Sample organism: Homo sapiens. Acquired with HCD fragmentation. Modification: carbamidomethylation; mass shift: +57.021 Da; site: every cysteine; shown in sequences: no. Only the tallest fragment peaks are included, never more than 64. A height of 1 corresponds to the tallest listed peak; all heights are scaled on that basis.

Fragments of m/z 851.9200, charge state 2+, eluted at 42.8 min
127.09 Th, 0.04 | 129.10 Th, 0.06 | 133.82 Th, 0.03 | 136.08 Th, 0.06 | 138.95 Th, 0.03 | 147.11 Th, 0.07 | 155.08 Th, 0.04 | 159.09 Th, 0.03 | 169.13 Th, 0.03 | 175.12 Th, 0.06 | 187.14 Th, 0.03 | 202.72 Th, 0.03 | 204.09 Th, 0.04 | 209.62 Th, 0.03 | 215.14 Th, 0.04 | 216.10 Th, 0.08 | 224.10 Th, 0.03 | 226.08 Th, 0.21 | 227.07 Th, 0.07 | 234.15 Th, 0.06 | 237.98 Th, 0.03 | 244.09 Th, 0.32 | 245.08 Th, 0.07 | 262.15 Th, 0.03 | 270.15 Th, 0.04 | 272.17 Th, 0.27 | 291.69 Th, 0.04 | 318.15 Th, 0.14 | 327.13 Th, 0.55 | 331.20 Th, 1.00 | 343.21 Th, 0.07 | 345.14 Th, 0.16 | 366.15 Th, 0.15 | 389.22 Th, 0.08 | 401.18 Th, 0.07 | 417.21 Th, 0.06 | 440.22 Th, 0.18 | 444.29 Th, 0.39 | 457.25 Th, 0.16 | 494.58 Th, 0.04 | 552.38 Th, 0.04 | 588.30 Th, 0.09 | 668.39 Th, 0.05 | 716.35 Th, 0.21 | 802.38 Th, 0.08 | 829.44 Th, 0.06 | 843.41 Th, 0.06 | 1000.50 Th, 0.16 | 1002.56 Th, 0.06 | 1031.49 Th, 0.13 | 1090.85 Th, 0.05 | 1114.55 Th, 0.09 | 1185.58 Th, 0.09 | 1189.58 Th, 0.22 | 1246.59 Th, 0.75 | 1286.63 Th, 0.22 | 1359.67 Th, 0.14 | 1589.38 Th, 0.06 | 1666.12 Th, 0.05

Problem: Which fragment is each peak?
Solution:
y(1) +R: 175.12
y(2) +P: 272.17
y(3) +A: 343.21
y(4) +N: 457.25
y(5) +M: 588.30
y(6) +Q: 716.35
y(7) +I: 829.44
y(9) +GN: 1000.50
y(10) +N: 1114.55
y(11) +A: 1185.58
y(12) +T: 1286.63
b(4): 417.21
b(12): 1246.59
a(2): 169.13
a(4): 389.22
parent-NH3++: 843.41
PGY internal: 318.15
imm. Y: 136.08

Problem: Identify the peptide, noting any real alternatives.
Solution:
1. VPGYTANGNIQMNAPR, probability 0.99

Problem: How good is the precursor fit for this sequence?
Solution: The theoretical value, m/z 851.9201, yields a relative error of -0.1 ppm.

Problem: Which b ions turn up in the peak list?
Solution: b4 and b12.